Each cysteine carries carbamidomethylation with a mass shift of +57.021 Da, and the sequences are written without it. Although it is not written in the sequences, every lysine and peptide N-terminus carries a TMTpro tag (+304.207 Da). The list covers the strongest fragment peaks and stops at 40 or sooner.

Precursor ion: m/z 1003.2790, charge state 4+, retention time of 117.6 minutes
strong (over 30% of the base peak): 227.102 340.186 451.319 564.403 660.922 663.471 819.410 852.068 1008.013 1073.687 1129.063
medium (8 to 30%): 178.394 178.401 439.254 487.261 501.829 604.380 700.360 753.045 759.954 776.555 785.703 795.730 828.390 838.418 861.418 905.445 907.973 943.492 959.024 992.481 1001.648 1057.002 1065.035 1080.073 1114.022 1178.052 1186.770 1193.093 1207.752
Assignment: IKEEVLS[Phospho]ES[Phospho]EAENQQAGAAALAPEIVIK (near certain, 99%)
Elemental formula: C151[13C]21H290N36[15N]6O61P2
Mass error: -0.4 ppm
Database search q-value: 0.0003
Protein: Anaphase-promoting complex subunit 4 (ANAPC4, Q9UJX5)
Species: Homo sapiens
Annotation:
227.102 internal-PE
340.186 internal-PEI
439.254 internal-PEIV
451.319 y1
501.829 y6++
564.403 y2
604.380 b5++
660.922 b6++
663.471 y3
759.954 b8-H3PO4++
776.555 y4
907.973 b10-H3PO4++
943.492 b11-H3PO4++
992.481 b11++
1008.013 b12-H3PO4++
1057.002 b12++
1065.035 b13-H3PO4++
1073.687 y7
1114.022 b13++
1129.063 b14-H3PO4++
1178.052 b14++
1186.770 y8
1193.093 b15-H3PO4++
1207.752 b5

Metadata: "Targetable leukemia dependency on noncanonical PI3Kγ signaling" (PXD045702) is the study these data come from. Source organism: Homo sapiens. The sample: extract: phosphopeptide enrichment (Fe-NTA). The protein sample was treated with trypsin for digestion. Data were collected with HCD fragmentation on Orbitrap Fusion Lumos.